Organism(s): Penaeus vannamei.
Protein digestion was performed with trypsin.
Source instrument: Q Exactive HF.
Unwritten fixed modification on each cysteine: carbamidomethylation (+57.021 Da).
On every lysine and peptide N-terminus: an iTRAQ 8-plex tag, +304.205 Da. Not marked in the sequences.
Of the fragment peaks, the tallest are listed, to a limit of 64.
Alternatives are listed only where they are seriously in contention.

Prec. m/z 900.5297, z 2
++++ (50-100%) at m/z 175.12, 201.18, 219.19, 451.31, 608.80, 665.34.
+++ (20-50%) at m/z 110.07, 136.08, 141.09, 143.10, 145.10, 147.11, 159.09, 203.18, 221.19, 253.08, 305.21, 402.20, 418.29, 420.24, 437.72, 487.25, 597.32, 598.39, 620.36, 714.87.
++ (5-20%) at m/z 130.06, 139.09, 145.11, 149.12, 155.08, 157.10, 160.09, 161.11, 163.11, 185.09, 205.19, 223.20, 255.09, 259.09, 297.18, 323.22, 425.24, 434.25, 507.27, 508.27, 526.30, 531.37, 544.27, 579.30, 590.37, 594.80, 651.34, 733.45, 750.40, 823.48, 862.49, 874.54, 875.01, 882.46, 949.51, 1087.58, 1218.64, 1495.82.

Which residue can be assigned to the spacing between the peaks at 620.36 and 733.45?
Observed 113.09, residue mass 113.08, matched to leucine or isoleucine (L/I).

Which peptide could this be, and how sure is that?
- DSLIESWTIK, probable, 90%

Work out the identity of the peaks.
y1 451.31, b1 420.24, b2 507.27, b3 620.36, b4 733.45, b5 862.49, b6 949.51, b8-H2O 1218.64, W immonium 159.09

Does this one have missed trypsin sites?
The peptide contains none.